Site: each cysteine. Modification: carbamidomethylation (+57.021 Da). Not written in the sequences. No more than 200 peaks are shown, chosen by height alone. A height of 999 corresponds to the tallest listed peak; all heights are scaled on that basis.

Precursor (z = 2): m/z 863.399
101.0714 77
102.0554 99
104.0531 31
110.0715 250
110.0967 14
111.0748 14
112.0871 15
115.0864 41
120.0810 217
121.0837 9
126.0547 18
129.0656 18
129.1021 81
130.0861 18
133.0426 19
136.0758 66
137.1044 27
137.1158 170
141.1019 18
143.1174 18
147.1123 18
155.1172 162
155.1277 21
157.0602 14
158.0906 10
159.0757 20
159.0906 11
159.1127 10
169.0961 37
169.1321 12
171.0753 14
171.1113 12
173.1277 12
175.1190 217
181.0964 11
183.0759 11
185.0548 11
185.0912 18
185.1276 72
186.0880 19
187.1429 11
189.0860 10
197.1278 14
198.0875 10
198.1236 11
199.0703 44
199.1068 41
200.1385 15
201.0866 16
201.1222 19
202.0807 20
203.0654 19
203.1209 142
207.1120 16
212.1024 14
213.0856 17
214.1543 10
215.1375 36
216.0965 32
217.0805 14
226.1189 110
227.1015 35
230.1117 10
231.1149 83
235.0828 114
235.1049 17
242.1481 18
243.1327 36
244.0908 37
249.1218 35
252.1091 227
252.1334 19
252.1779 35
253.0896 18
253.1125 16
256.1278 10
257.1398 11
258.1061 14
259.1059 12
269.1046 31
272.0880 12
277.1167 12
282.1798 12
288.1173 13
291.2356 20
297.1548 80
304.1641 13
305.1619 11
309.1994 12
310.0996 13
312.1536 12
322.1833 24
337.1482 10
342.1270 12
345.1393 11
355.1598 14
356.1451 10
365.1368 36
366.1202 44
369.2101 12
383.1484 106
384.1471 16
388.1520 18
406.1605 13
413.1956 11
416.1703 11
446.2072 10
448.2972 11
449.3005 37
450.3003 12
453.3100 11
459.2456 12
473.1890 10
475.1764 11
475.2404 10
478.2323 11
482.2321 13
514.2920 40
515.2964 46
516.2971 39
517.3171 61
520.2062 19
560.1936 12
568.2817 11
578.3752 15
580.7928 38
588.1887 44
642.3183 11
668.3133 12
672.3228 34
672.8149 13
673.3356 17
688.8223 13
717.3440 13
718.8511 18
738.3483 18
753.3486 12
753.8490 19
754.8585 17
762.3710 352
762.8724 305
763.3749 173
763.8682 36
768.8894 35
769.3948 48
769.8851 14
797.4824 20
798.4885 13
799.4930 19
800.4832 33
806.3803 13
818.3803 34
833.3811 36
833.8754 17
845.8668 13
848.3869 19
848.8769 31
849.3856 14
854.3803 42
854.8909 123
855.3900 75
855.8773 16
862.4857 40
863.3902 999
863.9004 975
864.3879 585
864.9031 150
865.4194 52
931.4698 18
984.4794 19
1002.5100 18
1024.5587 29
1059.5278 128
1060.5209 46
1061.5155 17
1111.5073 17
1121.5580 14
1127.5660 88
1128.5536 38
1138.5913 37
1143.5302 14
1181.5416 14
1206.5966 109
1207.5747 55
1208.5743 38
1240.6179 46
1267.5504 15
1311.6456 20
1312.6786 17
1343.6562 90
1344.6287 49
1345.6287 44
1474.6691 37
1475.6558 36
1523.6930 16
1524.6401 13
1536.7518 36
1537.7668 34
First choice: NHMHFGAITCAMGIR[Label:13C(6)15N(4)] (90%)
Mods: a heavy SILAC label on R15
Matched intensity: 18%
Taxon: Homo sapiens
Observed mass: 1724.783 Da
Order taken from the database: C10-I14
Fragment matches:
104.0531,imm. M
110.0715,imm. H
111.0748,imm. H 13C
120.0810,imm. F
121.0837,imm. F 13C
133.0426,imm. C(cam)
185.1276,y_1
235.0828,b_2-NH3
242.1481,int GAI
252.1091,b_2
365.1368,b_3-H2O
366.1202,b_3-NH3
383.1484,b_3
416.1703,int MHF
446.2072,int AITC
520.2062,b_4
717.3440,y_6
806.3803,y_14^2+
818.3803,y_7
854.8909,precursor-NH3^2+
855.3900,precursor-NH3^2+ 13C
931.4698,y_8
1002.5100,y_9
1059.5278,y_10
1206.5966,y_11
1343.6562,y_12
1524.6401,b_14-NH3

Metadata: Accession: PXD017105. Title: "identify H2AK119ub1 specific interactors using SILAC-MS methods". The sample was sourced from Homo sapiens. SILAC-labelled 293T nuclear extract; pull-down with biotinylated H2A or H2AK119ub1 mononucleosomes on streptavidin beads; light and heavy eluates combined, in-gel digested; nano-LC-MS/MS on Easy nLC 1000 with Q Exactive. Sample details: strain: HEK293T; material: nuclear extract pull-down; extract: mononucleosome pull-down, in-gel digest; bait: H2AK119ub1 mononucleosome and unmodified H2A mononucleosome mixed. Enzyme used for proteolysis: trypsin. Fragment spectra were generated by HCD and measured on Q Exactive.